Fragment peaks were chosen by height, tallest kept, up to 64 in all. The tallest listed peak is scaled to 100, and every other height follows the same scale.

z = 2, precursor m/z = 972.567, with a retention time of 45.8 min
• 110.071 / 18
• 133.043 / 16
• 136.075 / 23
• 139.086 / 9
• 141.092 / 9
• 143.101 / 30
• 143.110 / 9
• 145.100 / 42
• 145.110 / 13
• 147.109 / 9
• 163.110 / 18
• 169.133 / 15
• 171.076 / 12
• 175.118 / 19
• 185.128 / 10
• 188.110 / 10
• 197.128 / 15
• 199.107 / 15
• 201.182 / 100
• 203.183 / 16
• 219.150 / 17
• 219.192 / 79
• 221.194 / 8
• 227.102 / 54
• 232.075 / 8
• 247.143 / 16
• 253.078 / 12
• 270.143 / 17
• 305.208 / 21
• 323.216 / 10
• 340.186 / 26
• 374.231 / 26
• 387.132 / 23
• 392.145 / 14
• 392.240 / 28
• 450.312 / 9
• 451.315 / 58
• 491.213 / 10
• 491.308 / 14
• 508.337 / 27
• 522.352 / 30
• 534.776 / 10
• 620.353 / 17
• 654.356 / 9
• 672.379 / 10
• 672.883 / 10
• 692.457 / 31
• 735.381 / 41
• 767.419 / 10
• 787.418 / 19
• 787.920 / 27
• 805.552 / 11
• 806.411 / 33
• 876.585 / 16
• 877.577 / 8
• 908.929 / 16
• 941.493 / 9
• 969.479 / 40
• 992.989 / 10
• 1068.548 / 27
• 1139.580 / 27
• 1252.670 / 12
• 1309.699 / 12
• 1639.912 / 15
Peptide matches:
  (+304.21)-SVEDAYVAIGIAK(+304.21) | near certain, 99%
Mods: an iTRAQ 8-plex tag on the N-terminus and an iTRAQ 8-plex tag on K13 | Calculated monoisotopic mass: 1943.1189 Da | Share of listed intensity explained: 31% | Backbone bonds with an ion: 12 of 12 | From protein: Putative THO complex subunit 7-like (C7M84_011207, A0A423T1S9) | Protein positions: 89-101 | Precursor neutral mass: 1943.119 Da | Residues the ladder does not order: none
Fragment assignments: 451.32 (y1); 735.38 (b4); 969.48 (b6); 806.41 (b5); 692.46 (y4); 522.35 (y2); 392.24 (b1); 1139.58 (b8); 1068.55 (b7); 136.08 (imm Y); 620.35 (b3); 876.59 (y6); 491.31 (b2); 1309.70 (b10); 1252.67 (b9); 805.55 (y5)

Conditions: The material is from Penaeus vannamei. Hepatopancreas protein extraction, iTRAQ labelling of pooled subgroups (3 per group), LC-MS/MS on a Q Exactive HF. Experimental condition: material: hepatopancreas; treatment: white spot syndrome virus infection; time: 12 h post infection. Protease: trypsin. The instrument in this experiment was Q Exactive HF.